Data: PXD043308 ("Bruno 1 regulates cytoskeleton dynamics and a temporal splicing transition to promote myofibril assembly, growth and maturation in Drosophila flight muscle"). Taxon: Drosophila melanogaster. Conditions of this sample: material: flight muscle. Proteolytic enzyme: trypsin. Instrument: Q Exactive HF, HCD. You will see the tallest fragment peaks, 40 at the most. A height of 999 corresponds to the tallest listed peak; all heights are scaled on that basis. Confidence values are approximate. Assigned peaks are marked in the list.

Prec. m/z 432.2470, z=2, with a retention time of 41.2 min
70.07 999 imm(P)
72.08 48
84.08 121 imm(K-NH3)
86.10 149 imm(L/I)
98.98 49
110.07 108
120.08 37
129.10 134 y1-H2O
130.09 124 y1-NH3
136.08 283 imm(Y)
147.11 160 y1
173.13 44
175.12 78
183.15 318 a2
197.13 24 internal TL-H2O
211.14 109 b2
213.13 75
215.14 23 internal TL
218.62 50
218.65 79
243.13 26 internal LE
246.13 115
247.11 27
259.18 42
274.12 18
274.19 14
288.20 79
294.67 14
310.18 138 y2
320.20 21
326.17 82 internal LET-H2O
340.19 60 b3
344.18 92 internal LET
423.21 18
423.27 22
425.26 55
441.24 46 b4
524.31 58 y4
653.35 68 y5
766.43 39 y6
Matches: {"PLETLYK": "highly likely, 95%"}
Explained intensity: 75%
Bond coverage: 6 of 6
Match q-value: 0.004
Measured neutral mass: 862.479 Da
Order not shown by the fragments: none